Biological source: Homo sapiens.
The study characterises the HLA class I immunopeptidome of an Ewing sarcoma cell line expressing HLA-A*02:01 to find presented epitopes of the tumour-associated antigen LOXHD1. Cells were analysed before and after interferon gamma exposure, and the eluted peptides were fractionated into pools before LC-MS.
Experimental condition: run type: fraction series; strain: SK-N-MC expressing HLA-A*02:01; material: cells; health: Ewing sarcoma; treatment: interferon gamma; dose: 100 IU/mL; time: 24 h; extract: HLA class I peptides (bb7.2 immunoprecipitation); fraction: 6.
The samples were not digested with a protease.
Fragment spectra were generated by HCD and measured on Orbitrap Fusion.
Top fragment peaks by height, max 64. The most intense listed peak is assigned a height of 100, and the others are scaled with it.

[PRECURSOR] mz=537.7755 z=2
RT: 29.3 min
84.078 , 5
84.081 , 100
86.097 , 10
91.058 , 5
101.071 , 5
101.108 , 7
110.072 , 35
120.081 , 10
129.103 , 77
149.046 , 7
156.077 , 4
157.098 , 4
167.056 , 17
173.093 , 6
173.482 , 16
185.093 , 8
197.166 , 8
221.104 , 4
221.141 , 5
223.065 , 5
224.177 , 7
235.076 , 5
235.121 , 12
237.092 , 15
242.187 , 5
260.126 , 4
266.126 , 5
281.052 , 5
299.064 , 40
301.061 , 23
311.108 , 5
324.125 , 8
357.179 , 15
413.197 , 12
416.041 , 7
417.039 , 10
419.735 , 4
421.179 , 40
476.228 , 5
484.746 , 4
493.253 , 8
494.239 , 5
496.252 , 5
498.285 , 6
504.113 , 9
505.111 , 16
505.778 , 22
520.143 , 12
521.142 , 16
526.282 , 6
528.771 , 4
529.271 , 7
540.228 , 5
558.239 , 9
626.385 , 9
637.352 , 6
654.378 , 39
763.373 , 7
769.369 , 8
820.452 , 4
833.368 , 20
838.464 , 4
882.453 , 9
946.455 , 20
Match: KLFQHPSM[Oxidation]A
Confidence: 99%
Other possibilities: none
PTMs: oxidation on M8 | Molecular formula: C48H75N13O13S | Error: +3.4 ppm | Explained intensity: 56% | Cleavages seen: 7 of 8 | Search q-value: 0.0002 | Species: Homo sapiens
Labelled peaks:
- 84.081: immonium K-NH3
- 86.097: immonium L/I
- 101.071: immonium Q
- 101.108: a1
- 110.072: immonium H
- 120.081: immonium F
- 173.093: y2-CH4SO
- 224.177: b2-H2O
- 237.092: y2
- 242.187: b2
- 260.126: y3-CH4SO
- 324.125: y3
- 357.179: y4-CH4SO
- 413.197: FQH internal
- 419.735: b7^2+
- 421.179: y4
- 493.253: b8^2+
- 494.239: y5-CH4SO
- 505.778: parent-CH4SO^2+
- 526.282: LFQH internal
- 528.771: parent-H2O^2+
- 540.228: y5-H2O
- 558.239: y5
- 626.385: a5
- 637.352: b5-NH3
- 654.378: b5
- 769.369: y7-CH4SO
- 820.452: b7-H2O
- 833.368: y7
- 838.464: b7
- 882.453: y8-CH4SO
- 946.455: y8